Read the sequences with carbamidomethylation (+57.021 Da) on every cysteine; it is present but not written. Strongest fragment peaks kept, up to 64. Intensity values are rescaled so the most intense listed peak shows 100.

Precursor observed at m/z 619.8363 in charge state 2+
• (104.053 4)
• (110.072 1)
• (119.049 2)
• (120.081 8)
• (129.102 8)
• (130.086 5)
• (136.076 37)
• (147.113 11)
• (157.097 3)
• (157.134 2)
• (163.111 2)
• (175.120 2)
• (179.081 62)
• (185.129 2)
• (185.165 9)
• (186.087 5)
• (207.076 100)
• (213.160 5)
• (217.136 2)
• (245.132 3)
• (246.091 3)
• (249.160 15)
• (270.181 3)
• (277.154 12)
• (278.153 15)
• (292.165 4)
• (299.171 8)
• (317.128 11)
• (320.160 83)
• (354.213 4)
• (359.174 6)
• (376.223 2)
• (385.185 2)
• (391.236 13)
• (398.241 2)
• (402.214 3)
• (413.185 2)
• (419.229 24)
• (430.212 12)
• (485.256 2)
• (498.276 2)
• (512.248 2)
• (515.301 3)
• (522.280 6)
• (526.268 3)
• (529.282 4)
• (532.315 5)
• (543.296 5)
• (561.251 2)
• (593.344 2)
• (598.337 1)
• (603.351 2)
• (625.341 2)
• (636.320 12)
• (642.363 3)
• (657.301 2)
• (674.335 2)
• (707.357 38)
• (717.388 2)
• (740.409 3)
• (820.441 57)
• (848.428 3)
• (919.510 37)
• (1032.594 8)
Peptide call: [Carbamyl]-YLVLANMLMK
Estimated confidence: 99%
Modified residues: carbamylation on the N-terminus; Calculated mass: 1237.6563 Da; Intensity explained: 86%; Measured neutral mass: 1237.658 Da; Order not fixed by the main ion series: none
Ions assigned: 104.053 = imm(M) | 129.102 = y1-H2O | 130.086 = y1-NH3 | 136.076 = imm(Y) | 147.113 = y1 | 157.134 = LA-CO internal | 179.081 = a1 | 185.129 = LA internal | 185.165 = LV-CO internal | 186.087 = AN internal | 207.076 = b1 | 213.160 = LV internal | 217.136 = ML-CO internal | 245.132 = ML internal | 246.091 = NM internal | 278.153 = y2 | 292.165 = a2 | 299.171 = LAN internal | 317.128 = ANM internal | 320.160 = b2 | 359.174 = NML internal | 391.236 = y3 | 398.241 = VLAN internal | 402.214 = y7-NH3 2+ | 419.229 = b3 | 430.212 = LANM internal | 522.280 = y4 | 532.315 = b4 | 603.351 = b5 | 636.320 = y5 | 707.357 = y6 | 717.388 = b6 | 820.441 = y7 | 848.428 = b7 | 919.510 = y8 | 1032.594 = y9

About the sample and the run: The sample originates from Homo sapiens. Sample details: material: cell line; strain: KURAMOCHI. The proteins were cleaved with trypsin. Fragmentation was done with HCD.